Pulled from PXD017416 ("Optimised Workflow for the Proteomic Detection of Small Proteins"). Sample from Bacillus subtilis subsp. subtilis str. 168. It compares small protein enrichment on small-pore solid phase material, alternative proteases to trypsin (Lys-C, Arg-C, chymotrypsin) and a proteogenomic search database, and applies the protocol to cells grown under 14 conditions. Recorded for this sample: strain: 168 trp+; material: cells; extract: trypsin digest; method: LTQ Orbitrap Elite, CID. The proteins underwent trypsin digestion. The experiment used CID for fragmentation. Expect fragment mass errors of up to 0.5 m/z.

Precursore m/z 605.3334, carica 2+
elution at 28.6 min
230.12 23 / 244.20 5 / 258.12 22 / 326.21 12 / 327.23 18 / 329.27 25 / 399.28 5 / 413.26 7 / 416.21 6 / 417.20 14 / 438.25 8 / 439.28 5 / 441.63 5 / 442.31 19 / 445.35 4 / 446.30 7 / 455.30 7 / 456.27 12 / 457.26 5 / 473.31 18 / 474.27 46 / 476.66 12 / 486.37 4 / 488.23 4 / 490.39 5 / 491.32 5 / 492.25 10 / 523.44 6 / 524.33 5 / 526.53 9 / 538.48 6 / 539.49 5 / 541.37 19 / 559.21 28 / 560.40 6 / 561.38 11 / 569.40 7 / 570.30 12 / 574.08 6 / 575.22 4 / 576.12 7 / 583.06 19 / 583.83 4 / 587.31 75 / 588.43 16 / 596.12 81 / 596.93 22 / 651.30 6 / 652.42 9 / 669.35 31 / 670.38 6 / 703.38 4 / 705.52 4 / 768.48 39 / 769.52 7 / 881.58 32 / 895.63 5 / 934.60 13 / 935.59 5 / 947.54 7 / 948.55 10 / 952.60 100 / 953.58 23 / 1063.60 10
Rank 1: (cam)-TVALVQQHEK
Assignment confidence: medium, 80%
Fragment matches: {"952.60": "y8", "596.12": "precursor-H2O(2+)", "768.48": "y6", "881.58": "y7", "669.35": "y5", "329.27": "b3", "230.12": "a2", "953.58": "y8+i", "258.12": "b2", "442.31": "b4", "541.37": "y4 or b5", "934.60": "b8", "326.21": "y5-H2O(2+)", "1063.60": "b9", "652.42": "b6-NH3 or y5-NH3", "526.53": "y9(2+)", "413.26": "y3", "670.38": "y5+i", "523.44": "b5-H2O", "651.30": "y5-H2O"}